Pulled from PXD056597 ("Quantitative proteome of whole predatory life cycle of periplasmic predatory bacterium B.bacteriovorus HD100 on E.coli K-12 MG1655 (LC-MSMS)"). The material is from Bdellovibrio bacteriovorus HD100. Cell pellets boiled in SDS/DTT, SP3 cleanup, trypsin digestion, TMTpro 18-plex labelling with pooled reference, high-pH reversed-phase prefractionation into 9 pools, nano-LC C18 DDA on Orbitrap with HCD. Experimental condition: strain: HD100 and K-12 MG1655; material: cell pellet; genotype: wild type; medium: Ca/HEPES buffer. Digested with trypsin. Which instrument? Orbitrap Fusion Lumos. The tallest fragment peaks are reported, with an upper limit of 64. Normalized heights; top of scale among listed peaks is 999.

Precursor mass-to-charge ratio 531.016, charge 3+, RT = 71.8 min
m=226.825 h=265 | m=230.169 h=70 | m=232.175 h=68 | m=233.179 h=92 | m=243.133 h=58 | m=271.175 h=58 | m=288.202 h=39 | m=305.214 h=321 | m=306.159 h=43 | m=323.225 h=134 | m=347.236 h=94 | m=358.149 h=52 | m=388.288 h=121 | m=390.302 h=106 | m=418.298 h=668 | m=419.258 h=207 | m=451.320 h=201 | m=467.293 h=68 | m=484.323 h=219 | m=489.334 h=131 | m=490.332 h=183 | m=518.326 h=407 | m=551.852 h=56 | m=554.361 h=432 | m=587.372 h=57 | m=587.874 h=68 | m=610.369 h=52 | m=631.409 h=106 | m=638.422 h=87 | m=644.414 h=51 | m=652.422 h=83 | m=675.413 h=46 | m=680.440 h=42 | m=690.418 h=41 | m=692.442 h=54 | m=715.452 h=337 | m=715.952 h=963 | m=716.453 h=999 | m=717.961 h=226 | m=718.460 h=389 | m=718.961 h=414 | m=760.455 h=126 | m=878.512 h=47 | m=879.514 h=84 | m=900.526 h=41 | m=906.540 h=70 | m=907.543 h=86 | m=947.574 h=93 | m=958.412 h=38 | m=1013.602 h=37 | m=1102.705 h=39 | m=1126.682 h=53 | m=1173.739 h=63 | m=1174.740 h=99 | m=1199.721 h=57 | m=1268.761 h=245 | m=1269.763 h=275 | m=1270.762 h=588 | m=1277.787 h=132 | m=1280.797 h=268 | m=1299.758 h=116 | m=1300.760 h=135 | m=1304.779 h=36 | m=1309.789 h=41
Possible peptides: {"[+304.2071]-LAWK[+304.2071]PVLR": "98%"}
Modifications: a TMTpro tag on the N-terminus and a TMTpro tag on K4
Chemical formula: C64[13C]14H129N15[15N]4O15
Monoisotopic mass: 1590.0267 Da
Share of listed intensity explained: 23%
Bond coverage: 5 of 7
Source protein: FecR protein domain-containing protein (Bd2405, Q6MKI5)
Residues: 445-452
Species: Bdellovibrio bacteriovorus
Peak labels:
288.202 → y2+
484.323 → y4+
1102.705 → y6+
551.852 → y6++
1173.739 → y7+
587.372 → y7++
418.298 → b1+
489.334 → b2+
675.413 → b3+
554.361 → b4++
652.422 → b6++
271.175 → y2-NH3+
467.293 → y4-NH3+
390.302 → a1+
305.214 → cleaved tag
587.874 → y7++ iso1